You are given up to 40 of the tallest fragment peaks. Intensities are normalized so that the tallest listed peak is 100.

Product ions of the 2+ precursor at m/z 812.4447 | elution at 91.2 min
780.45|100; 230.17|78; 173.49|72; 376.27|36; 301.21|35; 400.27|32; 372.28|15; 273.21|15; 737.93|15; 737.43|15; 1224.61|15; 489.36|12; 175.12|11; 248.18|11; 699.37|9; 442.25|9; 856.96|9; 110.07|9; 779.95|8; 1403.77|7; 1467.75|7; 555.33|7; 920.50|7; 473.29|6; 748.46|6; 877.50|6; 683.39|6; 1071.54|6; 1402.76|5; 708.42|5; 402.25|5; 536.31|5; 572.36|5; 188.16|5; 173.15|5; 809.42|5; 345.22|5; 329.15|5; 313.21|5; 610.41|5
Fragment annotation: 376.27 [y1] | 536.31 [y2] | 699.37 [y3] | 1224.61 [y8] | 301.21 [b1] | 400.27 [b2] | 610.41 [b4] | 273.21 [a1] | 372.28 [a2] | 230.17 [intact tag]
Match: (+229.16)-AVPLAEDYC(+57.02)K(+229.16)
Match probability: 99%
Alternative assignments: n/a
Molecular formula: C67[13C]8H120N14[15N]2O21S
Matched intensity: 39%
Backbone bonds with an ion: 6 of 9
Protein: Inactive ADP-ribosyltransferase ARH2 (ADPRHL1, A0A4X1U197)
Residues: 199-208
Neutral mass: 1622.875 Da

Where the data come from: The analysed material came from Sus scrofa domesticus. Recorded for this sample: strain: Large White; material: myocardial tissue. Protease: trypsin. Run on Orbitrap Fusion, fragmented with HCD.